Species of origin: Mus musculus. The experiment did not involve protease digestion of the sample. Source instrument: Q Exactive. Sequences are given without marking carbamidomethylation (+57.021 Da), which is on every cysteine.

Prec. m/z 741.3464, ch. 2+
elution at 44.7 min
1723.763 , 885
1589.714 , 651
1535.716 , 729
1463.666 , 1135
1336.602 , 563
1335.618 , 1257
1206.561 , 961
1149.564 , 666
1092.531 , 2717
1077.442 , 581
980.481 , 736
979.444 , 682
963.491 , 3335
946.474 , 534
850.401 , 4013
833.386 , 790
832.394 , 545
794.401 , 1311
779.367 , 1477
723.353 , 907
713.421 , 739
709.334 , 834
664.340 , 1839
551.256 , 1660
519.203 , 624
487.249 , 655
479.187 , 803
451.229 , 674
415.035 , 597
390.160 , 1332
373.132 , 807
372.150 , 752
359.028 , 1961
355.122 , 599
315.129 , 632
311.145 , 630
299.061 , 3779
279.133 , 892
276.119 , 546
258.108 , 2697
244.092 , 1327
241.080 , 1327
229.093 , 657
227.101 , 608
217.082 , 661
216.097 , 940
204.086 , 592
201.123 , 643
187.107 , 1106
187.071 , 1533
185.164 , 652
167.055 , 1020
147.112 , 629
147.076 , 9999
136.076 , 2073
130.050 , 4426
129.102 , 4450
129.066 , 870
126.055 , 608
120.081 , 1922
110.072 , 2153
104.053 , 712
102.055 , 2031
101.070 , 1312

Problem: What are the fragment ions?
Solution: 147.08 [y1], 276.12 [y2], 390.16 [y4], 519.20 [y5], 551.26 [b5], 664.34 [b6], 779.37 [b7], 850.40 [b8], 963.49 [b9], 1092.53 [b10], 1149.56 [b11], 1206.56 [b12], 1335.62 [b13], 129.07 [y1-H2O], 130.05 [y1-NH3], 258.11 [y2-H2O], 315.13 [y3-H2O], 372.15 [y4-H2O], 373.13 [y4-NH3], 832.39 [b8-H2O], 833.39 [b8-NH3], 187.07 [internal-GE], 244.09 [internal-EGG], 101.07 [immonium Q], 102.06 [immonium E], 110.07 [immonium H]

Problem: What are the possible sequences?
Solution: LGEHNIDALEGGEQ (near certain, 99%)

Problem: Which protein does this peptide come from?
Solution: trypsin (Prss3b, Q9CPN9), residues 74 to 87.

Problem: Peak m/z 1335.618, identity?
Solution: The peak at m/z 1335.618 comes from b13, that is, the first 13 residues (LGEHNIDALEGGE), charge 1+.